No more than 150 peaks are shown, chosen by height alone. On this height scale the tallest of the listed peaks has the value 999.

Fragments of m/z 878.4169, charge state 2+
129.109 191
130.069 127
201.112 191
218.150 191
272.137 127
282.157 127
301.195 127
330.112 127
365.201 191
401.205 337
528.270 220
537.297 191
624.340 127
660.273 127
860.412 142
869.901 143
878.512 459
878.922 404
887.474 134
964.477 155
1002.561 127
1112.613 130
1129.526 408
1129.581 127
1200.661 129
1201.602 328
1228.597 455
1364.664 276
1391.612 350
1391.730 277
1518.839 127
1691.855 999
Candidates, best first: {"[Acetyl]-ASAELSREENVYM[Oxidation]AK": "90%"}
Molecular formula: C73H118N20O28S; Matched intensity: 25%; Backbone bonds with an ion: 4 of 14; Observed mass: 1754.819 Da
Fragment annotation: 218.15 y2 | 401.21 int. SAEL | 869.90 p-17^2 | 1129.53 b10 | 1228.60 b11 | 1391.61 b12

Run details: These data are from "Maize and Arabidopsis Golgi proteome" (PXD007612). Species in the dataset: Arabidopsis thaliana and Zea mays. The digesting enzyme was trypsin. Run on TripleTOF 5600.